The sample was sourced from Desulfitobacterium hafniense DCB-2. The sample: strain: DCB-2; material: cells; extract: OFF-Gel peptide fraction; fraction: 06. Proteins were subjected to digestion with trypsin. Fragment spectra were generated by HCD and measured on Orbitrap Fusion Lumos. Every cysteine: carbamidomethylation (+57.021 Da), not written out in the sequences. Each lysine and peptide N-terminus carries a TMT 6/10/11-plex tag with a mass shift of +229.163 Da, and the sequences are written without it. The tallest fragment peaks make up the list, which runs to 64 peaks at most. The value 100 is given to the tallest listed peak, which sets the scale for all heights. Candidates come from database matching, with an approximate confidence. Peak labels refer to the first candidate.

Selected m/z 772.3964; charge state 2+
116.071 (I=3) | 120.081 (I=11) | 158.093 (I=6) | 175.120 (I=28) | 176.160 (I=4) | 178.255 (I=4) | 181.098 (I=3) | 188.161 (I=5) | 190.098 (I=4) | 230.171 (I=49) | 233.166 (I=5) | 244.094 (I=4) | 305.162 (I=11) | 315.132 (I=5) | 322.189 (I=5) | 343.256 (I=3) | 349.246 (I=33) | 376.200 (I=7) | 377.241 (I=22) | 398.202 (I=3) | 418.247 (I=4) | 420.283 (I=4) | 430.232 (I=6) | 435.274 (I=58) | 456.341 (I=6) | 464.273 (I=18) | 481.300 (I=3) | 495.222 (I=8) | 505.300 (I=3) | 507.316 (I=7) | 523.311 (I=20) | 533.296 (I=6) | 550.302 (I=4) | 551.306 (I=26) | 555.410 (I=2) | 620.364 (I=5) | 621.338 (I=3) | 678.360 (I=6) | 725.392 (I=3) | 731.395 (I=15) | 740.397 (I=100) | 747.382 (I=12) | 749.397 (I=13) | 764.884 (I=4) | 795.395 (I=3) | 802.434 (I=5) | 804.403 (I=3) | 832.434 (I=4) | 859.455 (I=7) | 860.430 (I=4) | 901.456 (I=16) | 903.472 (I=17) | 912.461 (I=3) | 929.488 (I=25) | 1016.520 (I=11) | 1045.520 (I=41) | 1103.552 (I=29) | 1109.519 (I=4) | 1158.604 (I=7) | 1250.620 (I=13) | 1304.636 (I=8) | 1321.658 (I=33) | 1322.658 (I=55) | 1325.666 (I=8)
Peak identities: 175.12 y1; 322.19 y2; 435.27 y3; 550.30 y4; 621.34 y5; 678.36 y6; 749.40 y7; 377.24 b1; 464.27 b2; 551.31 b3; 795.40 b5; 1109.52 b9; 158.09 y1-NH3; 305.16 y2-NH3; 418.25 y3-NH3; 832.43 y8-CH4SO; 929.49 y9-CH4SO; 1016.52 y10-CH4SO; 1103.55 y11-CH4SO; 533.30 b3-H2O; 731.40 b5-CH4SO; 802.43 b6-CH4SO; 859.46 b7-CH4SO; 1045.52 b9-CH4SO; 1158.60 b10-CH4SO; 349.25 a1; 523.31 a3; 740.40 parent-CH4SO++; 244.09 internal GAD; 315.13 internal AGAD; 120.08 imm F; 230.17 tag ion
Best hit: FSSPM[Oxidation]AGADLFR
Confidence: secure
Calculated mass: 1542.7704 Da; Share of listed intensity explained: 69%; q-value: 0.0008; Source protein: Phosphoribosylformylglycinamidine synthase (Dhaf_1471, B8FNZ8)